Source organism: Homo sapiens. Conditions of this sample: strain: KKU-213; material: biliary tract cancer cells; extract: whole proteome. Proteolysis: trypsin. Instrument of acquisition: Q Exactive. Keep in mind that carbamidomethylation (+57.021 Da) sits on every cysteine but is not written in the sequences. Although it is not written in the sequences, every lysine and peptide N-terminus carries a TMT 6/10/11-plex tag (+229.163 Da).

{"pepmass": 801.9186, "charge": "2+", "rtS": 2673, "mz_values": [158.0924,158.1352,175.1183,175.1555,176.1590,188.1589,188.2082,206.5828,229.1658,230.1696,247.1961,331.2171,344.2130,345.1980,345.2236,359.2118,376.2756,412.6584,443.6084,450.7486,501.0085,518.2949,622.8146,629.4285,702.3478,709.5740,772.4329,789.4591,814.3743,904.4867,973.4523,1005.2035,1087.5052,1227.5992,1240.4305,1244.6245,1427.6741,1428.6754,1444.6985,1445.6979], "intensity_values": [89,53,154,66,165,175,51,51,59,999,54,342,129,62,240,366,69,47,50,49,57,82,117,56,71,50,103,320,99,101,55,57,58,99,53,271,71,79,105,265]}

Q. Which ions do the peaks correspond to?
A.
158.0924 → y1-NH3
175.1183 → y1
230.1696 → cleaved tag
331.2171 → a1
359.2118 → b1
622.8146 → y8²⁺
629.4285 → y3
772.4329 → y4-NH3
789.4591 → y4
814.3743 → b5
904.4867 → y5
973.4523 → PNEDCK internal
1227.5992 → y8-NH3
1244.6245 → y8

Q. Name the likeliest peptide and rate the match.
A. EPNEDCKPR
Conf.: 99%
Other contenders: none found

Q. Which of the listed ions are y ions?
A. y1, y3, y4, y5 and y8.

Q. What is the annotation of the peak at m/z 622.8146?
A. The ion observed at m/z 622.8146 is y8²⁺. It represents the last 8 residues (PNEDCKPR), charge 2+.